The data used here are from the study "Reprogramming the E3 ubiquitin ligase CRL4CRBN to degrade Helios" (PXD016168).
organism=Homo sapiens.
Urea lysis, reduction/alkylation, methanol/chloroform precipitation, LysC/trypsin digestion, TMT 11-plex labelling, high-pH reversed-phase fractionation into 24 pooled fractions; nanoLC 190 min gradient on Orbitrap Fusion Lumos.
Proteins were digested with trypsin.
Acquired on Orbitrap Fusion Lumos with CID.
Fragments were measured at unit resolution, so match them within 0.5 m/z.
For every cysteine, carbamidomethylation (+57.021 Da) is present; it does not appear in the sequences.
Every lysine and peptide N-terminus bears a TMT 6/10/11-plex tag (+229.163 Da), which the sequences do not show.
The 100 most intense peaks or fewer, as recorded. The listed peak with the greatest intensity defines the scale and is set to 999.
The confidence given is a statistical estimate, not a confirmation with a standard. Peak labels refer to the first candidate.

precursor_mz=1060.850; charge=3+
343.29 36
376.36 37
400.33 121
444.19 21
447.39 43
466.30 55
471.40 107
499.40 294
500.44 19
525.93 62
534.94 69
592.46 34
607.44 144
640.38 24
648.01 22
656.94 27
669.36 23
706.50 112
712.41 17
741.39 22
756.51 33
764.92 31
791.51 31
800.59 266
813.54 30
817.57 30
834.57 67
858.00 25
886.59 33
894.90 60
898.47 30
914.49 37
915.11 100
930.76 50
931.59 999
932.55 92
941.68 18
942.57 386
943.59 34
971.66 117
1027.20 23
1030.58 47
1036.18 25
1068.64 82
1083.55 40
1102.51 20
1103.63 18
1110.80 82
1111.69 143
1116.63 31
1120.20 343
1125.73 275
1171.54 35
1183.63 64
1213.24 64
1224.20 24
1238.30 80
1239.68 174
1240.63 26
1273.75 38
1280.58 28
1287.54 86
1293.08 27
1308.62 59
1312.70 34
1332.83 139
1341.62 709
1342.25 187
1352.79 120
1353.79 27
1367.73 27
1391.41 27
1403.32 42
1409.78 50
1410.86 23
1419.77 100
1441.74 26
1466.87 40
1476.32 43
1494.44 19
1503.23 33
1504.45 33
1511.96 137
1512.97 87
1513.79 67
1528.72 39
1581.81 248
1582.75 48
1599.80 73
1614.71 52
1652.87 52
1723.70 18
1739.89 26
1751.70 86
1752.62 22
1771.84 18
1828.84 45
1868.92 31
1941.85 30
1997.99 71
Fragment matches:
376.36: y1
447.39: y2
607.44: y3
706.50: y4
834.57: y5
931.59: y6
466.30: y6^2+
1068.64: y7
534.94: y7^2+
1183.63: y8
592.46: y8^2+
1312.70: y9
656.94: y9^2+
1441.74: y10
1528.72: y11
764.92: y11^2+
1599.80: y12
800.59: y12^2+
858.00: y13^2+
1771.84: y14
886.59: y14^2+
1828.84: y15
915.11: y15^2+
1941.85: y16
971.66: y16^2+
1036.18: y17^2+
1120.20: y19^2+
1213.24: y21^2+
1293.08: y22^2+
1341.62: y23^2+
1391.41: y24^2+
1419.77: y25^2+
343.29: b1
400.33: b2
499.40: b3
756.51: b5
813.54: b6
942.57: b7
1239.68: b10
1352.79: b11
1409.78: b12
1466.87: b13
1581.81: b14
1652.87: b15
1739.89: b16
1868.92: b17
1997.99: b18
1125.73: b20^2+
1238.30: b22^2+
1287.54: b23^2+
1367.73: b24^2+
1403.32: b25^2+
817.57: y5-17
1332.83: y23-18^2+
471.40: a3
500.44: b3 13C
932.55: y6 13C
943.59: b7 13C
1240.63: b10 13C
1353.79: b11 13C
1410.86: b12 13C
Rank 1: LGVPCGEPAELGGDASEEDHPQVCAK
Probability: 99%
Lower-ranked matches: none found
PTMs: only the fixed ones | Calculated monoisotopic mass: 3179.5269 Da | Explained intensity: 78% | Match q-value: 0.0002 | Precursor neutral mass: 3179.528 Da